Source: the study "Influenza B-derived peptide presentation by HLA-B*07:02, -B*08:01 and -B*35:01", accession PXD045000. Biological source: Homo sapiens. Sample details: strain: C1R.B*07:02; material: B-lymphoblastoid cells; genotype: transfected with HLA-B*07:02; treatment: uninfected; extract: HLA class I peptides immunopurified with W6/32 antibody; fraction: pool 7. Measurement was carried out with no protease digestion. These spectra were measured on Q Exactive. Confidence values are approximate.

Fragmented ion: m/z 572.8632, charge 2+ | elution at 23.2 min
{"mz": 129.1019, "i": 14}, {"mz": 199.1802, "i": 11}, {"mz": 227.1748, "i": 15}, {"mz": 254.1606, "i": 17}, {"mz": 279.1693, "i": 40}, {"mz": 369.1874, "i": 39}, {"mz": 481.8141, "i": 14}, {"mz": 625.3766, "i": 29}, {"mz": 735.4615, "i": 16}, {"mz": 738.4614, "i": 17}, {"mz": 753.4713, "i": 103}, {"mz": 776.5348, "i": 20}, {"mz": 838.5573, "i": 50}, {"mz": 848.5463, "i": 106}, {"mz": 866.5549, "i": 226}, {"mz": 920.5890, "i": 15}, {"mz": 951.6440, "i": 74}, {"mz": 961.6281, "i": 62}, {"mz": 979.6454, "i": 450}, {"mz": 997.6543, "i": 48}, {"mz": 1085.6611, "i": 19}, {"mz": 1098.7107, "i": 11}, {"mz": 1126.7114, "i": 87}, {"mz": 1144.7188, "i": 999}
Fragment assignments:
m/z 279.1693: y_2
m/z 776.5348: y_6
m/z 254.1606: b_2
m/z 369.1874: b_3
m/z 625.3766: b_5
m/z 753.4713: b_6
m/z 866.5549: b_7
m/z 979.6454: b_8
m/z 735.4615: b_6-H2O
m/z 848.5463: b_7-H2O
m/z 961.6281: b_8-H2O
m/z 481.8141: b_8-NH3(2+)
m/z 838.5573: a_7
m/z 951.6440: a_8
m/z 1144.7188: precursor
m/z 199.1802: internal-IL-CO
m/z 227.1748: internal-IL
Interpretation: RPDKKKILF
ID confidence: 99%
Modified residues: none | Elemental formula: C54H93N15O12 | Intensity explained: 91% | Neutral mass: 1143.712 Da | Order not fixed by the main ion series: R1-P2